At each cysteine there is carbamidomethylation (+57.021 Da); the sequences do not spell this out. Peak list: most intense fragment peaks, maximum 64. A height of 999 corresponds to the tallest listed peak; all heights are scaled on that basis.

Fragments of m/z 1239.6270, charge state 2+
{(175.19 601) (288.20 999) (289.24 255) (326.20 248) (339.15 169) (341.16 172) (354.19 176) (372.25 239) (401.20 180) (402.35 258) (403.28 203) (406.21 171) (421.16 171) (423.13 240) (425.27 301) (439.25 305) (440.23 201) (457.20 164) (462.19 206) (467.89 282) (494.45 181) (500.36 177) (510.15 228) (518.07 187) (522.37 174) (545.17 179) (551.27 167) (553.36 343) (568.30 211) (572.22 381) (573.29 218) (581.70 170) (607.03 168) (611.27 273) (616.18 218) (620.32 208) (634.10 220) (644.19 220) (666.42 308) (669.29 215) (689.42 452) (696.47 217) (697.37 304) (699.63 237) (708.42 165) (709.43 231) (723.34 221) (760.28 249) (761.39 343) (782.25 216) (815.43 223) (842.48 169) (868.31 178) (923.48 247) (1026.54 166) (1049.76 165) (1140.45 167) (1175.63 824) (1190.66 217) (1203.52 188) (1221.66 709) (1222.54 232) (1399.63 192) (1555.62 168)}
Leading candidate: EKNPDLIIGVGGCVASQEGEHIR - fairly high
PTMs: only the fixed ones
Chemical formula: C104H172N32O36S
Calculated mass: 2477.2333 Da
Precursor error: +2.5 ppm
Intensity explained: 26%
Cleavages seen: 10 of 22
Precursor neutral mass: 2477.239 Da
Peak assignments:
288.20  y2
175.19  y1
697.37  b6
425.27  y3
611.27  y5
923.48  b8
372.25  b3
723.34  y6-NH3
669.29  a6
1399.63  y13
868.31  y7
354.19  b3-H2O
1555.62  y15
1026.54  y9

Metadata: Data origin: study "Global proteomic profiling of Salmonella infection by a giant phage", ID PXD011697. Source organism: Salmonella phage SPN3US. Proteolytic enzyme: trypsin. MS/MS acquired on Orbitrap Fusion Lumos. Expect fragment mass errors of up to 0.5 m/z.